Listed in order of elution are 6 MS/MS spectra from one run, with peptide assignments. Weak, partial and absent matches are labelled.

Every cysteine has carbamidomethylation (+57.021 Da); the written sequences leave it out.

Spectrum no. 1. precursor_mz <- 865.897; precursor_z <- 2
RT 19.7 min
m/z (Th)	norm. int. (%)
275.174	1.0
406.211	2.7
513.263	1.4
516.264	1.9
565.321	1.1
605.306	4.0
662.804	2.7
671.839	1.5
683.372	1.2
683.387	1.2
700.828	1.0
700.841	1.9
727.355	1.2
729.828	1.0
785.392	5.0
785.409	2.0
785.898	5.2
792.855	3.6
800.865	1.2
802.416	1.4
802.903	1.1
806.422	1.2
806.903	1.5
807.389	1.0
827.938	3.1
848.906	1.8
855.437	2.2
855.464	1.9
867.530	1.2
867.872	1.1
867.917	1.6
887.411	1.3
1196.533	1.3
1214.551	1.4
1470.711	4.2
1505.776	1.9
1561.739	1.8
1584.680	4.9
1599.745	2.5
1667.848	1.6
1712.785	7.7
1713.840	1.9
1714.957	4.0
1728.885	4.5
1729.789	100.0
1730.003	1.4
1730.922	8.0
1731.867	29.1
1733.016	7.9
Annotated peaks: 275.174 (y2), 406.211 (y3), 516.264 (y4-H2O), 605.306 (y5), 727.355 (y12-NH3(2+)), 792.855 (b13(2+)), 855.464 (y7), 1196.533 (y10-H2O), 1214.551 (y10), 1470.711 (y12), 1584.680 (b13), 1599.745 (y13)
Top hit: MQ(deam)QKEDDHLAQMQK
ID confidence: likely, 80%
Next best: MQQ(deam)KEDDHLAQMQK - long shot, 5%
Localization is not certain.

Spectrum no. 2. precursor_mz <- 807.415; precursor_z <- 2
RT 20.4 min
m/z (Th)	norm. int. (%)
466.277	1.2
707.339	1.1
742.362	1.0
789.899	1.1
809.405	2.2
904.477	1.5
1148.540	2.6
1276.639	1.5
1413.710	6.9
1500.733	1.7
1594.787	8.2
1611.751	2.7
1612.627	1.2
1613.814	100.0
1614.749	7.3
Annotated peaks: 466.277 (b4), 742.362 (y13-NH3(2+)), 904.477 (y8), 1148.540 (y10), 1276.639 (y11), 1413.710 (y12), 1500.733 (y13), 1613.814 (precursor)
Top hit: ISHKN(deam)ETLNDLNSK
ID confidence: likely, 80%

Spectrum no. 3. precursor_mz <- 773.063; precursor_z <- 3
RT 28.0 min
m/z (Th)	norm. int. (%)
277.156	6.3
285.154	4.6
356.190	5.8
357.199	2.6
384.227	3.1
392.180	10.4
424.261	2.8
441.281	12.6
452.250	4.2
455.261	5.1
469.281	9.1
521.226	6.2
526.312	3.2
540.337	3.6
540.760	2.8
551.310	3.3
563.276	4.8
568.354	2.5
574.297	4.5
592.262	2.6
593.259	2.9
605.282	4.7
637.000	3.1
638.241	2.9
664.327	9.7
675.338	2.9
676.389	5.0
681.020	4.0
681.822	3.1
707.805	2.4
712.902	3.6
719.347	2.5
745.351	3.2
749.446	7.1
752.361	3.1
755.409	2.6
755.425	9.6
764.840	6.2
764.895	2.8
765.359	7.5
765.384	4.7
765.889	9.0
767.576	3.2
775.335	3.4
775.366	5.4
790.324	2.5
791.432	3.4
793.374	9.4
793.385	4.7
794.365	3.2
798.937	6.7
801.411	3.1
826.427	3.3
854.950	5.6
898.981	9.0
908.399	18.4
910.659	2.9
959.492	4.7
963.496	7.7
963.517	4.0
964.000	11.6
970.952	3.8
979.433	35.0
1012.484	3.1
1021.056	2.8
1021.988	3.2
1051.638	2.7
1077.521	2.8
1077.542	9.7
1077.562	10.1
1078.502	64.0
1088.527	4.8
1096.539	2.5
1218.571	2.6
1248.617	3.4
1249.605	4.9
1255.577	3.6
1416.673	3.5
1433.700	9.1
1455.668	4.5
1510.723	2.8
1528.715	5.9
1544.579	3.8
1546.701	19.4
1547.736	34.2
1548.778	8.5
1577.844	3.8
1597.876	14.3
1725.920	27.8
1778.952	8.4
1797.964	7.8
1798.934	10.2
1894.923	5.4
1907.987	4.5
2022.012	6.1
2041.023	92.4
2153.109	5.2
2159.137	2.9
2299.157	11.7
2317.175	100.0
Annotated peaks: 277.156 (b2), 392.180 (b3), 521.226 (b4), 526.312 (y9(2+)), 592.262 (b5), 676.389 (y12(2+)), 755.425 (y14(2+)), 790.324 (b7-H2O), 798.937 (y15(2+)), 854.950 (y16-NH3(2+)), 898.981 (y17(2+)), 963.496 (y18(2+)), 964.000 (y18(2+) isotope), 1021.988 (b19(2+)), 1051.638 (y9), 1077.521 (b20-NH3(2+)), 1077.562 (y20(2+)), 1725.920 (y16), 1778.952 (y17-H2O), 1907.987 (y18-H2O), 2041.023 (y19), 2317.175 (precursor)
Top hit: YLDQ(deam)AESSAGKDNGEIHLLKK
ID confidence: near certain, 99%
Modifications: deamidation on Q4
Protein: Tetratricopeptide repeat protein (D1632_02205, A0A3M7LGY9)
Residues: 97-117

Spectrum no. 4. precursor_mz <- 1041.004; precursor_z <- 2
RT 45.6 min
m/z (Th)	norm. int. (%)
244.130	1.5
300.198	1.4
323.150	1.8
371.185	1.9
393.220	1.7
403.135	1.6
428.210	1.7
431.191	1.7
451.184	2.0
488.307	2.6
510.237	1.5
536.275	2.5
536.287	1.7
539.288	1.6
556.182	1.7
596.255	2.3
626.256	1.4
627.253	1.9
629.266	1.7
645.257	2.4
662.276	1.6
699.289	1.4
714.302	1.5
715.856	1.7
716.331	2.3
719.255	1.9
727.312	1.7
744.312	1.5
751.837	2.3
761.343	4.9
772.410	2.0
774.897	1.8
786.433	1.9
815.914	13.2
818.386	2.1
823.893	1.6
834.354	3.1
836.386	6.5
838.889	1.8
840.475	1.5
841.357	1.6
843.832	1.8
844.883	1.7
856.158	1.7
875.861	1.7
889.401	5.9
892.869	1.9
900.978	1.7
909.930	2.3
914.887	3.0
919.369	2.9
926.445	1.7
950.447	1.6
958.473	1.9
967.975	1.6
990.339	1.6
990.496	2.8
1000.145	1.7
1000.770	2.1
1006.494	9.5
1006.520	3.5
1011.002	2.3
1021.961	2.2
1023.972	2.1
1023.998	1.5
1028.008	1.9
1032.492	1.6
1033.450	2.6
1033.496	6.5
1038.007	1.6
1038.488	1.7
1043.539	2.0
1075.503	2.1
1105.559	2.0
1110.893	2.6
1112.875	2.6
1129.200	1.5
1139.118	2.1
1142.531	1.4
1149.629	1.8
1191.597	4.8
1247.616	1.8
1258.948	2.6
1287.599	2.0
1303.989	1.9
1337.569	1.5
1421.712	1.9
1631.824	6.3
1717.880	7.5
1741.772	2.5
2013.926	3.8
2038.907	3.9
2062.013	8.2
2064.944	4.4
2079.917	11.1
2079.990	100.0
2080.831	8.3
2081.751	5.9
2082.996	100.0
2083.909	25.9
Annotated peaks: 451.184 (b4), 536.287 (y4), 645.257 (b6-NH3), 662.276 (b6), 744.312 (b7-NH3), 761.343 (b7), 815.914 (y15(2+)), 818.386 (y7-H2O), 836.386 (y7), 889.401 (b8), 958.473 (y18-H2O(2+)), 1006.494 (y9), 1032.492 (precursor-NH3(2+)), 1075.503 (b10), 1105.559 (y10)
Top hit: FSESPNVQSVGINAN(deam)VFDR
ID confidence: toss-up, 50%
Next best: FSESPNVQSVGIN(deam)ANVFDR - long shot, 35%; FSESPNVQSVGINANVFDR(cit) - long shot, 5%
Localization is not certain.

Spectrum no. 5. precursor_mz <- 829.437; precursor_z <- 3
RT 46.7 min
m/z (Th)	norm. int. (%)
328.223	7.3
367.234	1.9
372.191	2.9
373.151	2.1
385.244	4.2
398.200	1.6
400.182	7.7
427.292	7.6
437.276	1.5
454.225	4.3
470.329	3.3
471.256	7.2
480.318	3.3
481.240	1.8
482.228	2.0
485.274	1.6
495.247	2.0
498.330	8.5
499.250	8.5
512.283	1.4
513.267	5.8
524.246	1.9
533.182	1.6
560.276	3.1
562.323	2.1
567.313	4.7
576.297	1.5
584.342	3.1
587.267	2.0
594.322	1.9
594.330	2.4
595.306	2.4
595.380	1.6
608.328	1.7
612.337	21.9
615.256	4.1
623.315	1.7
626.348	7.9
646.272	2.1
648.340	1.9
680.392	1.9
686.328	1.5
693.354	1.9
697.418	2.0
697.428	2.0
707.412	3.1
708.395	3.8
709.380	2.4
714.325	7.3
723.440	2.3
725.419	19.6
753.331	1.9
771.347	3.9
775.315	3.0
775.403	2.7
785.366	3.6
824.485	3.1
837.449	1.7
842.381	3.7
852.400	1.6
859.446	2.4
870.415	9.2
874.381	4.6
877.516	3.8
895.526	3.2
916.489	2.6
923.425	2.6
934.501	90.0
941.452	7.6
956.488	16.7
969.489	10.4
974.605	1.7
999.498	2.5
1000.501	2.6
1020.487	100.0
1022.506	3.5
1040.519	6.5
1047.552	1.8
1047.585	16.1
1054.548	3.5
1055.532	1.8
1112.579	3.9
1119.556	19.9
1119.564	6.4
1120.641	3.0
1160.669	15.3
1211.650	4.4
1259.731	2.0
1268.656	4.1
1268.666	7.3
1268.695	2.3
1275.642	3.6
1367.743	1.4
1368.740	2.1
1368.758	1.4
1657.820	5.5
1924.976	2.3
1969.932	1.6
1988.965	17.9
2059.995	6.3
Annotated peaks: 328.223 (b3), 427.292 (b4), 480.318 (b5-H2O), 498.330 (b5), 533.182 (internal PM(ox)QC), 560.276 (y9(2+)), 595.380 (b6), 615.256 (internal PQTAGC), 646.272 (internal PM(ox)QCL), 648.340 (y5), 723.440 (b7), 775.315 (internal PM(ox)QCLQ(deam)), 824.485 (b8), 877.516 (b9-H2O), 895.526 (b9), 923.425 (y7), 956.488 (y8-CH4SO), 1020.487 (y8), 1112.579 (b11), 1119.556 (y9), 1211.650 (b12), 1268.666 (b13), 1275.642 (y11), 1367.743 (b14), 1368.740 (b14 isotope), 1924.976 (y18-CH4SO), 1988.965 (y18), 2059.995 (y19)
Top hit: TLIVAPQTAGCVGVVPM(ox)QCLQ(deam)VK
ID confidence: very likely, 90%
Next best: TLIVAPQTAGCVGVVPM(ox)Q(deam)CLQVK - long shot, 5%
Localization is not certain.
Modifications: oxidation on M17 and deamidation on Q21
Protein: DUF4377 domain-containing protein (D1632_09285, A0A3M7LDV6)
Residues: 41-63

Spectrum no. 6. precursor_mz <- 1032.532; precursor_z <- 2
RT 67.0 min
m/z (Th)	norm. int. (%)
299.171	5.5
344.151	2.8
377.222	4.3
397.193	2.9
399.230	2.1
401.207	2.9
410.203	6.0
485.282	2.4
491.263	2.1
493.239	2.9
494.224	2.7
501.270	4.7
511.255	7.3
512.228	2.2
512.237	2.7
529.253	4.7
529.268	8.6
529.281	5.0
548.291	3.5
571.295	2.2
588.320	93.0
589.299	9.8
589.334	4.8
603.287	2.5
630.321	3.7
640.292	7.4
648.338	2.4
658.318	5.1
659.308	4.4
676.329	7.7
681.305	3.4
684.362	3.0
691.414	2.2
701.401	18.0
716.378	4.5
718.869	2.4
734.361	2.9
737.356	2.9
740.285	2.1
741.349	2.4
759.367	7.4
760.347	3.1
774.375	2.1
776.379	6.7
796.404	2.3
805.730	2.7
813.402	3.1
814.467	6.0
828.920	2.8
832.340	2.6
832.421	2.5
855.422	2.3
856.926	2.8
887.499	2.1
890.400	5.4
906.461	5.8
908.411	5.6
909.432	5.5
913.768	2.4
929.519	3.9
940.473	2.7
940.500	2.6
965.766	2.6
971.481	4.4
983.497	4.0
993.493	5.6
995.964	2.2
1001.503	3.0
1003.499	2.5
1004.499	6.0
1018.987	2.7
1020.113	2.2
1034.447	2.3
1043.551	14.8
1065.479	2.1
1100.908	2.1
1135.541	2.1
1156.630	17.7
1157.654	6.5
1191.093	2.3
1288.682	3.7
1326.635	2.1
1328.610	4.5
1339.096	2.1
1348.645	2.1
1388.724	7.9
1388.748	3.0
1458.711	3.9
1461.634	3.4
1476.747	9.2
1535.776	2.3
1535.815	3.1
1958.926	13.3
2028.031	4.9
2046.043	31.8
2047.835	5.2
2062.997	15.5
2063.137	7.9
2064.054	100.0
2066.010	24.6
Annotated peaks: 299.171 (b3), 377.222 (y3), 410.203 (b4-H2O), 491.263 (y4), 511.255 (b5-H2O), 512.237 (b5-NH3), 529.268 (b5), 571.295 (y5-NH3), 588.320 (y5), 648.338 (a6), 658.318 (b6-H2O), 659.308 (b6-NH3), 676.329 (b6), 684.362 (y6-NH3), 701.401 (y6), 759.367 (b7-H2O), 760.347 (b7-NH3), 890.400 (b8-H2O), 908.411 (b8), 929.519 (y8), 1003.499 (b9-H2O), 1043.551 (y9), 1135.541 (b10), 1156.630 (y10), 1388.724 (y12), 1458.711 (b13-H2O), 1476.747 (b13), 1535.815 (y13), 2064.054 (precursor)
Top hit: QGLQ(deam)TFTMINDLIPNMVK
ID confidence: very likely, 95%
Modifications: deamidation on Q4

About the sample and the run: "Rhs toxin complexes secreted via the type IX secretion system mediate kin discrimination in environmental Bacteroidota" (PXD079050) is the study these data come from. Sampled organism(s): Chryseobacterium nematophagum. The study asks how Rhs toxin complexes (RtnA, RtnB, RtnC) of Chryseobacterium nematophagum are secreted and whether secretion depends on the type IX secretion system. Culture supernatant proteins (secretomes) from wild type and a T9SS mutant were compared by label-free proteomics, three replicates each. Conditions of this sample: material: culture supernatant (secreted proteins); time: overnight culture; extract: TCA precipitation. Digestion: trypsin. The measurements were made on timsTOF HT.